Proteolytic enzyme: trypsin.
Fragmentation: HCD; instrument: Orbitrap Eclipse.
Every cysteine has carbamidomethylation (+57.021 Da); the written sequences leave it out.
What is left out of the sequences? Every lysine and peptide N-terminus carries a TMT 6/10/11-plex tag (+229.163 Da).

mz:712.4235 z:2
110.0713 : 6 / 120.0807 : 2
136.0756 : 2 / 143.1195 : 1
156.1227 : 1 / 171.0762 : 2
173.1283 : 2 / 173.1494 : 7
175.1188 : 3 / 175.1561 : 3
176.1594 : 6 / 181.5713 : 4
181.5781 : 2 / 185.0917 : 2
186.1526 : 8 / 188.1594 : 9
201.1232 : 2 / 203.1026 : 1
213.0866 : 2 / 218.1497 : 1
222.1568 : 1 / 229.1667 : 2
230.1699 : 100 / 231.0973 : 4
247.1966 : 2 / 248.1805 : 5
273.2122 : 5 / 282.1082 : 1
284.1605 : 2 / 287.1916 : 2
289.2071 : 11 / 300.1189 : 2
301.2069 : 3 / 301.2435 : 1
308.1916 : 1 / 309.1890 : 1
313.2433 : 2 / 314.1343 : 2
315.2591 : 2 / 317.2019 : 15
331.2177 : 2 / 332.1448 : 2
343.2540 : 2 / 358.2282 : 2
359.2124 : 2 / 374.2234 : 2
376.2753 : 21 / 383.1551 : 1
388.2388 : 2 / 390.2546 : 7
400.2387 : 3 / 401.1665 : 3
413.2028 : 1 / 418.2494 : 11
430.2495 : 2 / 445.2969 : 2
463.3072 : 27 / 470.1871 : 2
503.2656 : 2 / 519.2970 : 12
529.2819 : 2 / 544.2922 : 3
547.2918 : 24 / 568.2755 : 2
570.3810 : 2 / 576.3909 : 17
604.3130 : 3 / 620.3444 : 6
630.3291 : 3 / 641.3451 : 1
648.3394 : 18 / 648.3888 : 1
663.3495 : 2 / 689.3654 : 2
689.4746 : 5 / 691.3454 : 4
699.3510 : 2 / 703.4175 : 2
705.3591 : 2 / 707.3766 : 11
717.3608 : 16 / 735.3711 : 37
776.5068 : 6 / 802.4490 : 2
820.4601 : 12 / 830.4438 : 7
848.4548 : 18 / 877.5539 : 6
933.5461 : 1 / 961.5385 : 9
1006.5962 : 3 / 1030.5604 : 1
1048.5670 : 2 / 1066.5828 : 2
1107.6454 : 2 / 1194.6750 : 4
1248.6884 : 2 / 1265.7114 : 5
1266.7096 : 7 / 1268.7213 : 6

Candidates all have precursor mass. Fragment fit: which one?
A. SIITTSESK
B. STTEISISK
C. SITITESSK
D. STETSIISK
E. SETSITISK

D, peptide STETSIISK. b and y ions matched in the spectrum: 6 for A, 13 for B, 6 for C, 16 for D and 10 for E.

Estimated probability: 0.99
Marked peaks: 173.1283 -> SI-CO internal; 201.1232 -> SI internal; 203.1026 -> TE-CO internal; 213.0866 -> TE-H2O internal; 230.1699 -> whole tag; 231.0973 -> TE internal; 289.2071 -> a_1; 314.1343 -> TET-H2O internal; 317.2019 -> b_1; 332.1448 -> TET internal; 376.2753 -> y_1; 390.2546 -> a_2; 400.2387 -> b_2-H2O; 418.2494 -> b_2; 445.2969 -> y_2-H2O; 463.3072 -> y_2; 519.2970 -> a_3; 529.2819 -> b_3-H2O; 547.2918 -> b_3; 576.3909 -> y_3; 620.3444 -> a_4; 630.3291 -> b_4-H2O; 648.3394 -> b_4; 689.4746 -> y_4; 703.4175 -> parent-H2O++; 707.3766 -> a_5; 717.3608 -> b_5-H2O; 735.3711 -> b_5; 776.5068 -> y_5; 820.4601 -> a_6; 830.4438 -> b_6-H2O; 848.4548 -> b_6; 877.5539 -> y_6; 933.5461 -> a_7; 961.5385 -> b_7; 1006.5962 -> y_7; 1030.5604 -> b_8-H2O; 1048.5670 -> b_8; 1107.6454 -> y_8